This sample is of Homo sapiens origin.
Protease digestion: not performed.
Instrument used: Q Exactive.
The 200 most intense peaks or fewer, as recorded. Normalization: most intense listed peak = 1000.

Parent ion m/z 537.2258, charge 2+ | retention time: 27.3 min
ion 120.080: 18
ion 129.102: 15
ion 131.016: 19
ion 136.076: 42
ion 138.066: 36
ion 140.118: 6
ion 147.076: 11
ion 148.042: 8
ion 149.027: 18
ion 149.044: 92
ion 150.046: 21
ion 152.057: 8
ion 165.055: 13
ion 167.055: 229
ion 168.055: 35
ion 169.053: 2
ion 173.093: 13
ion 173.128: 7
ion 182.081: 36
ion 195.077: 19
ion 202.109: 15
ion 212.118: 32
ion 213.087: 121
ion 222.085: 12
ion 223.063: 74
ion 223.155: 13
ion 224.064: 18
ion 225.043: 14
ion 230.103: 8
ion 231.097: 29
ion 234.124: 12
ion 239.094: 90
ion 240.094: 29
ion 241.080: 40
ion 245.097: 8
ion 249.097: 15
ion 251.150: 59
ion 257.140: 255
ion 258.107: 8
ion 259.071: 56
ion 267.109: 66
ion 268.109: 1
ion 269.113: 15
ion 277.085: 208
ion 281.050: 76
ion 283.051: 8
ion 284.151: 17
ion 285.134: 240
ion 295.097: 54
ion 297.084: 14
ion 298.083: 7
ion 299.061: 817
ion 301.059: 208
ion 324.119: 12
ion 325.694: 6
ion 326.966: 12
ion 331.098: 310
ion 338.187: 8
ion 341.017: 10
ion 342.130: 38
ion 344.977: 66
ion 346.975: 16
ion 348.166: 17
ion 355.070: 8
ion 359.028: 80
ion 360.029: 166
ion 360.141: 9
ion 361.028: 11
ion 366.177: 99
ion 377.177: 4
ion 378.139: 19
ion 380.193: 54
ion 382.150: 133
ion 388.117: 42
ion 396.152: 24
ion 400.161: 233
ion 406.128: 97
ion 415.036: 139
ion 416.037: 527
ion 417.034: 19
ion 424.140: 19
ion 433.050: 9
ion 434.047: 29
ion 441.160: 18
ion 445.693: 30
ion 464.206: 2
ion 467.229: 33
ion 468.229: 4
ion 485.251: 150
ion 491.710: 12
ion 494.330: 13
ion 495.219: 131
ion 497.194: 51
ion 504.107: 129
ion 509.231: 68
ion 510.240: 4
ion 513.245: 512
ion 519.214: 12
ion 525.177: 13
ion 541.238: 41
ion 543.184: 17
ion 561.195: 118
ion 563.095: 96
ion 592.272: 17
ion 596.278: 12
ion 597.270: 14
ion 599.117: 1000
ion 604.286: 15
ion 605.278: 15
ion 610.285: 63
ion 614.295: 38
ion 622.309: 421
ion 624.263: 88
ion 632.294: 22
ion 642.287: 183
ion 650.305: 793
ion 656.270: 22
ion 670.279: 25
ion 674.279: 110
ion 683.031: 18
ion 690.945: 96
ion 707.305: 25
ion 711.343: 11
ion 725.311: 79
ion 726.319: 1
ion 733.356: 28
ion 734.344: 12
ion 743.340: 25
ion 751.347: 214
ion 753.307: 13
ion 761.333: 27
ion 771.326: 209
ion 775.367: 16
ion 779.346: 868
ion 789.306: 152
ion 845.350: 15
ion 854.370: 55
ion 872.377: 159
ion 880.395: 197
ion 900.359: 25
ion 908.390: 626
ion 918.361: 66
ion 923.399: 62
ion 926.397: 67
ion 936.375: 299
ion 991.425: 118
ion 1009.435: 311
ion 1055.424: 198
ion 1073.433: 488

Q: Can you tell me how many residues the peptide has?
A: Peptide length = 8 residues.

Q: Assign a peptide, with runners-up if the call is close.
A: {"HFDLHEEM[Oxidation]": "high"}

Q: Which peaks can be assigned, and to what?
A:
m/z 120.08: F immonium
m/z 148.04: y1-H2O
m/z 231.10: y2-CH4SO
m/z 257.14: a2
m/z 277.09: y2-H2O
m/z 285.13: b2
m/z 295.10: y2
m/z 360.14: y3-CH4SO
m/z 366.18: internal-DLH
m/z 378.14: internal-HEE-H2O
m/z 380.19: internal-LHE
m/z 382.15: b3-H2O
m/z 396.15: internal-HEE
m/z 400.16: b3
m/z 406.13: y3-H2O
m/z 424.14: y3
m/z 445.69: b7-H2O^2
m/z 485.25: a4
m/z 495.22: internal-DLHE
m/z 509.23: internal-LHEE
m/z 513.25: b4
m/z 543.18: y4-H2O
m/z 561.20: y4
m/z 610.29: y5-CH4SO
m/z 622.31: a5
m/z 632.29: b5-H2O
m/z 650.31: b5
m/z 656.27: y5-H2O
m/z 674.28: y5
m/z 725.31: y6-CH4SO
m/z 726.32: y6-CH4SO isotope
m/z 751.35: a6
m/z 761.33: b6-H2O
m/z 779.35: b6
m/z 789.31: y6
m/z 872.38: y7-CH4SO
m/z 880.40: a7
m/z 908.39: b7
m/z 918.36: y7-H2O
m/z 936.38: y7
m/z 1073.43: precursor